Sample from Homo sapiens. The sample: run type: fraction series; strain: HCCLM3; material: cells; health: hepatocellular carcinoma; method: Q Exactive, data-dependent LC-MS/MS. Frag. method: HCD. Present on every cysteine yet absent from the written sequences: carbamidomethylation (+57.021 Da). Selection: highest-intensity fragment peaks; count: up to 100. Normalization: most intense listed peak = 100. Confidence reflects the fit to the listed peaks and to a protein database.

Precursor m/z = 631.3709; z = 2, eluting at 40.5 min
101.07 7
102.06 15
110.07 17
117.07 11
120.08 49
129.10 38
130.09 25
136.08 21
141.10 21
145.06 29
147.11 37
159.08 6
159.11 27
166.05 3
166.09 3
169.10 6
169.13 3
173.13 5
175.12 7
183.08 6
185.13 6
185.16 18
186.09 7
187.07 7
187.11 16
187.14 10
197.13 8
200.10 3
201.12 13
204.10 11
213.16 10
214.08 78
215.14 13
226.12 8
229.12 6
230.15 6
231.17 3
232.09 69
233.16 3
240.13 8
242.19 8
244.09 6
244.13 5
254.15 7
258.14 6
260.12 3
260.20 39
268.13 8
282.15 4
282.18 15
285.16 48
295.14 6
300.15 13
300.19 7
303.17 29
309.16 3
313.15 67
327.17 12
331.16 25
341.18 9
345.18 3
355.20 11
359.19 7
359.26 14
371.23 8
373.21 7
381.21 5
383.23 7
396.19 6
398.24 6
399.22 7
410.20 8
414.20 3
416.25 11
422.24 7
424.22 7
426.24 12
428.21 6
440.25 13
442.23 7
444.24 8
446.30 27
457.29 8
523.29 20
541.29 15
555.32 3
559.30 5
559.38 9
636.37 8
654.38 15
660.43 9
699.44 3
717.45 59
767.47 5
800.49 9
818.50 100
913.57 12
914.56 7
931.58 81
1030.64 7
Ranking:
1. SGSVLTGTLSVLK [confident, 99%]
Matched intensity: 68%
Source protein: Tubulin-specific chaperone E (TBCE, Q15813)
Protein positions: 195-207
Organism: Homo sapiens
Order not shown by the fragments: S1-G2
Labelled peaks:
117.07 a2
129.10 y1-H2O
130.09 y1-NH3
145.06 b2
147.11 y1
159.08 TG internal
159.11 SV-CO internal
169.10 SV-H2O internal
173.13 LS-CO internal
185.16 VL-CO internal
187.11 SV internal
187.14 LT-CO internal
197.13 LT-H2O internal
201.12 LS internal
204.10 a3
213.16 VL internal
214.08 b3-H2O
215.14 LT internal
226.12 GSV-H2O internal
232.09 b3
242.19 y2-H2O
244.13 GSV internal
260.12 TGT internal
260.20 y2
282.18 SVL-H2O internal
300.19 SVL internal
303.17 a4
313.15 b4-H2O
331.16 b4
359.19 GTLS internal
359.26 y3
371.23 VLTG internal
373.21 LTGT internal
416.25 a5
426.24 b5-H2O
444.24 b5
446.30 y4
457.29 y9-H2O++
559.38 y5
660.43 y6
699.44 y7-H2O
717.45 y7
800.49 y8-H2O
818.50 y8
913.57 y9-H2O
914.56 y9-NH3
931.58 y9
1030.64 y10